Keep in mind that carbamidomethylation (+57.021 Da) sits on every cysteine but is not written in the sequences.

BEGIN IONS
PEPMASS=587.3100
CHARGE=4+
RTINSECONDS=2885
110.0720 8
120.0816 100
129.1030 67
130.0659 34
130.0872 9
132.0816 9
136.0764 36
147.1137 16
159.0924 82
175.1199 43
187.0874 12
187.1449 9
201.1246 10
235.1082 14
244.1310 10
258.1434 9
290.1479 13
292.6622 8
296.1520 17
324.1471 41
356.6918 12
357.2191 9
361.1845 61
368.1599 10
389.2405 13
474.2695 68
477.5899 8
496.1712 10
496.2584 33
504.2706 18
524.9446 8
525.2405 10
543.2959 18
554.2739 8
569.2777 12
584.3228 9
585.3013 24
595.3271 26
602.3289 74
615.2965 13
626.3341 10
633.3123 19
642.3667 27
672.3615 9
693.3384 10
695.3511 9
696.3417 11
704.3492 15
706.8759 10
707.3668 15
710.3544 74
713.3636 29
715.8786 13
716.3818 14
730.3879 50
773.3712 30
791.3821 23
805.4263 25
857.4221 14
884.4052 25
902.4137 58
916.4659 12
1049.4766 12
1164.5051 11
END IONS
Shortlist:
* KDLWVYKPAQNSWQQLADR, probability 99%
Modified residues: none; Elemental formula: C107H160N30O30; Theoretical neutral mass: 2345.1917 Da; Error: +8.2 ppm; Explained intensity: 45%; Organism: Homo sapiens; Stretches of unproven order: K1-D2, K7-N11
Peak assignments:
Imm-Y	136.0764
Imm-W	159.0924
y1	175.1199
b2	244.1310
y2	290.1479
y5-H2O^2+	292.6622
y6-H2O^2+	356.6918
b3	357.2191
y3	361.1845
y4	474.2695
b12^3+	477.5899
b4	543.2959
y5-H2O	584.3228
y5-NH3	585.3013
y5	602.3289
b5	642.3667
b11^2+	672.3615
b12-H2O^2+	706.8759
b12-NH3^2+	707.3668
y6-NH3	713.3636
b12^2+	715.8786
b12^2+ iso1	716.3818
y6	730.3879
b6	805.4263
y7	916.4659

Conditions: This one is from Homo sapiens. Digestion of the proteins employed trypsin. The fragments were produced by HCD.